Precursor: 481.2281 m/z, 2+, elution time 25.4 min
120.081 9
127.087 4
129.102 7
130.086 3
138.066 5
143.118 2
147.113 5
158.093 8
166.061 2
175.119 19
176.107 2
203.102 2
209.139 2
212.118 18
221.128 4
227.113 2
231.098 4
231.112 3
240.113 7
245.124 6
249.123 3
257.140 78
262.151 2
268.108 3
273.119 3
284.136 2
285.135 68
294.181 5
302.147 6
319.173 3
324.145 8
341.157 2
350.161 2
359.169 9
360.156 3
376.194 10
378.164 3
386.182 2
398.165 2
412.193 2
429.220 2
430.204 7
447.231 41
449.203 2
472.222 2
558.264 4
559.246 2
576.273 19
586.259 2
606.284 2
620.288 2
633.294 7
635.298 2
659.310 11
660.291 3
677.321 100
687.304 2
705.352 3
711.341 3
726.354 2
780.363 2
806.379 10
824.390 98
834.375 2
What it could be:
  HFTEAGGSR - high
Modified residues: none
Monoisotopic mass: 960.4413 Da
Precursor mass error: +0.3 ppm
Share of listed intensity explained: 83%
Bond coverage: 8 of 8
Protein: Collagen alpha-3(VI) chain (COL6A3, P12111)
Residues: 730-738
Measured neutral mass: 960.442 Da
Peak identities: y1 at 175.119 | y2 at 262.151 | y3 at 319.173 | y4 at 376.194 | y5 at 447.231 | y6 at 576.273 | y7 at 677.321 | y8 at 824.390 | b2 at 285.135 | b3 at 386.182 | b5 at 586.259 | y1-17 at 158.093 | y2-17 at 245.124 | y3-17 at 302.147 | y4-17 at 359.169 | y5-18 at 429.220 | y5-17 at 430.204 | y6-18 at 558.264 | y6-17 at 559.246 | y7-18 at 659.310 | y7-17 at 660.291 | y8-18 at 806.379 | a2 at 257.140 | p-18^2 at 472.222 | internal TE-28 at 203.102 | internal FT-28 at 221.128 | internal TE at 231.098 | internal FT-18 at 231.112 | internal FT at 249.123 | internal AGGS at 273.119 | internal FTE-18 at 360.156 | internal FTE at 378.164 | internal FTEA at 449.203 | imm. F at 120.081

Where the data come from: Source species: Homo sapiens. Recorded for this sample: clinical group: histologically normal; time: fetal; material: placenta; extract: basic reversed-phase peptide fractionation; method: basic reversed-phase fractionation, LTQ Orbitrap Elite; fraction: 05. Fragmentation type: HCD.